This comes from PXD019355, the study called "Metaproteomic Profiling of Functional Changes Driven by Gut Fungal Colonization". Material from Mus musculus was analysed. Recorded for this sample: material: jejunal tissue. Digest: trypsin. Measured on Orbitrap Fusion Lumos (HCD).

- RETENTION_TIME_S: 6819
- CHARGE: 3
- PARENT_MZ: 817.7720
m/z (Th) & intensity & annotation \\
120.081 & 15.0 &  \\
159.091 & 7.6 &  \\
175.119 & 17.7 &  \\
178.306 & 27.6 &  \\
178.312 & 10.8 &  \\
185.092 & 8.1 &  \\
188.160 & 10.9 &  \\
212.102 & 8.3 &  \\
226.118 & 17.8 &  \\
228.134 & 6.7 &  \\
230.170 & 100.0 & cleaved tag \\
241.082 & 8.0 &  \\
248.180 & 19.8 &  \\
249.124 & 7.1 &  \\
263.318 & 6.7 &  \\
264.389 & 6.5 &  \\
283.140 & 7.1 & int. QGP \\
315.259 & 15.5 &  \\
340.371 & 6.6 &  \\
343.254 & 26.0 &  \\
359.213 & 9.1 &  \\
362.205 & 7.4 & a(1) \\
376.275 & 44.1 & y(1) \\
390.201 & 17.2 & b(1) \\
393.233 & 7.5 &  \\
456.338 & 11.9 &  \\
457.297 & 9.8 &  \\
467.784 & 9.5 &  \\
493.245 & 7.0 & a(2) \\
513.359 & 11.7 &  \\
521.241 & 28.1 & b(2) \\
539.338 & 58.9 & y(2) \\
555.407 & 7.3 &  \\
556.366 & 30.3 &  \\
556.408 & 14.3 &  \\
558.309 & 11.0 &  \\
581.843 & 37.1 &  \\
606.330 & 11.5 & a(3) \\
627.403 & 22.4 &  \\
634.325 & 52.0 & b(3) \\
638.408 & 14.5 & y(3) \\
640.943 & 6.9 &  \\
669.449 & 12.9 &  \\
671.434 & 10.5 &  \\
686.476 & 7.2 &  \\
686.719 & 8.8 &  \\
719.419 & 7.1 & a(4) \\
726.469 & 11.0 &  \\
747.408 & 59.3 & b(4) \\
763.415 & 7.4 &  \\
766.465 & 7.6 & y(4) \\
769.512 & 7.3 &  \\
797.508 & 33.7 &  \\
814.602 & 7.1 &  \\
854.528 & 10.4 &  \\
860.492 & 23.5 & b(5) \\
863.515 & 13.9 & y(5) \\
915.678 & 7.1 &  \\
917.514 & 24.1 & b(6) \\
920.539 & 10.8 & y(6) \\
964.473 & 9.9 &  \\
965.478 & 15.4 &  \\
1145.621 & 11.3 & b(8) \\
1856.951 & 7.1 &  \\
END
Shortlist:
* [+229.1629]-C[+57.0215]MILIGIDEEQGPQVYK[+229.1629]: 99%
Modified residues: a TMT 6/10/11-plex tag on the N-terminus, carbamidomethylation on C1 and a TMT 6/10/11-plex tag on K17 | Monoisotopic mass: 2450.2955 Da | Error: -0.5 ppm | Bond coverage: 13 of 16 | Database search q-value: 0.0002 | From protein: Proteasome subunit alpha type-6 (Psma6, Q9QUM9) | Termini: one end was not made by the enzyme